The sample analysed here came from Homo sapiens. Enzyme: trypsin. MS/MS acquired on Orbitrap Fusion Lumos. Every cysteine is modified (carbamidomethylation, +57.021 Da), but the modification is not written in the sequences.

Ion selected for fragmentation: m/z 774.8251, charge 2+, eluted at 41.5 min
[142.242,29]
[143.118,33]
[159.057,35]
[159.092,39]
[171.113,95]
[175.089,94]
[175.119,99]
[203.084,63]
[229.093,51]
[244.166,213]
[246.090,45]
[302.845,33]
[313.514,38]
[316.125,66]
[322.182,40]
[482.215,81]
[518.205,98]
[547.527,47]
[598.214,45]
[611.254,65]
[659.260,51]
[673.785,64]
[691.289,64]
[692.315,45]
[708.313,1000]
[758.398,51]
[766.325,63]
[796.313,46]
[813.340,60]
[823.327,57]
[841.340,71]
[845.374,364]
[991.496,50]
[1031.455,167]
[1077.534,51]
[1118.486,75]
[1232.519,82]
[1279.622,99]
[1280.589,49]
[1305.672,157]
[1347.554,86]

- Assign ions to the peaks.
  175.119 → y1
322.182 → y2
482.215 → y3
611.254 → y4
708.313 → y5
845.374 → y6
1031.455 → y7
1118.486 → y8
1232.519 → y9
673.785 → y10++
203.084 → b2
518.205 → b5
841.340 → b7
691.289 → y5-NH3
823.327 → b7-H2O
175.089 → a2
813.340 → a7
766.325 → parent-NH3++
229.093 → int NN
246.090 → int MN
316.125 → int NNS
159.092 → Imm-W

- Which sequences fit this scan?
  {"AMNNSWHPECFR": "99%"}